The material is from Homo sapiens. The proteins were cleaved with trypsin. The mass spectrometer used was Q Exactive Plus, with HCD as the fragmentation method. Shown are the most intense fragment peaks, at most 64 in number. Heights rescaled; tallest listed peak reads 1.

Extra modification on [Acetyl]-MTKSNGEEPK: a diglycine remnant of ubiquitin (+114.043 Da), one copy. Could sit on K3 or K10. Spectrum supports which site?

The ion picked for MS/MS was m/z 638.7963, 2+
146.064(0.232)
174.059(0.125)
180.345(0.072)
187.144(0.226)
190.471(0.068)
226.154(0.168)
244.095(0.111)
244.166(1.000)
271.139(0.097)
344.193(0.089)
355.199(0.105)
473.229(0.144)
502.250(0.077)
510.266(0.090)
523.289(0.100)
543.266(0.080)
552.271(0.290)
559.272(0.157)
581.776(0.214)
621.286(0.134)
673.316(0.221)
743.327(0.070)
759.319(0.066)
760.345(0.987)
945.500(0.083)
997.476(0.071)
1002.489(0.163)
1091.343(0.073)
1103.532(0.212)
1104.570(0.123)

The observation of y_2 at 244.166, y_5 at 559.272 and y_7 at 760.345 is consistent with K3 and inconsistent with K10. The site of modification is K3; the peptide is [Acetyl]-MTK[GG]SNGEEPK.

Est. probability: 0.99
Fragment ions:
- 146.064: a_1
- 174.059: b_1
- 226.154: y_2-H2O
- 244.166: y_2
- 271.139: y_5-H2O^2
- 344.193: int. TK[GG]
- 355.199: y_3-H2O
- 502.250: y_4
- 543.266: y_9-H2O^2
- 552.271: y_9^2
- 559.272: y_5
- 673.316: y_6
- 743.327: y_7-NH3
- 760.345: y_7
- 1002.489: y_8
- 1103.532: y_9